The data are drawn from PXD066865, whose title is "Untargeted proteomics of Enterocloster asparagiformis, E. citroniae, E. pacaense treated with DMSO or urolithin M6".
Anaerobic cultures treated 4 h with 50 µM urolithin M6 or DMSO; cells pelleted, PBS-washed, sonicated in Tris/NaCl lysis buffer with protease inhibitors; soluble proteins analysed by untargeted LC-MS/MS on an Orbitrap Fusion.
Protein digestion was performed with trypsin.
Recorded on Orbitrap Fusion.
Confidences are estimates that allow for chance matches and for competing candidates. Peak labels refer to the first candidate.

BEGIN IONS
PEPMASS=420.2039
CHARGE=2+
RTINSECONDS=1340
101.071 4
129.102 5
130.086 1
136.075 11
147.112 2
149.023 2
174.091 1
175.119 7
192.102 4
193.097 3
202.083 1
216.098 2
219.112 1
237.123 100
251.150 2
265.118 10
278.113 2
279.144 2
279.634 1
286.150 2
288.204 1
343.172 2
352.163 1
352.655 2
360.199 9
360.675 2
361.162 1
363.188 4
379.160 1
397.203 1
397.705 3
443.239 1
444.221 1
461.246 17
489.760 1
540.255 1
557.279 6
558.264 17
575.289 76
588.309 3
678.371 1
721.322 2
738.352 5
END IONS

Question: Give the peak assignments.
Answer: y1 +R at 175.12, y3 +GQ at 360.20, y4 +T at 461.25, y5 +N at 575.29, y6 +Y at 738.35, b2 +TY at 265.12, b3 +N at 379.16, y2-NH3 at 286.15, y3-NH3 at 343.17, y4-H2O at 443.24, y4-NH3 at 444.22, y5-H2O at 557.28, y5-NH3 at 558.26, y5-H2O++ at 279.14, y5-NH3++ at 279.63, y6-NH3 at 721.32, y6-H2O++ at 360.68, a2 at 237.12, internal NT at 216.10, internal YN at 278.11, immonium Q at 101.07, immonium Y at 136.08

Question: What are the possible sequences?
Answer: TYNTGQR
Confidence in the match: 0.99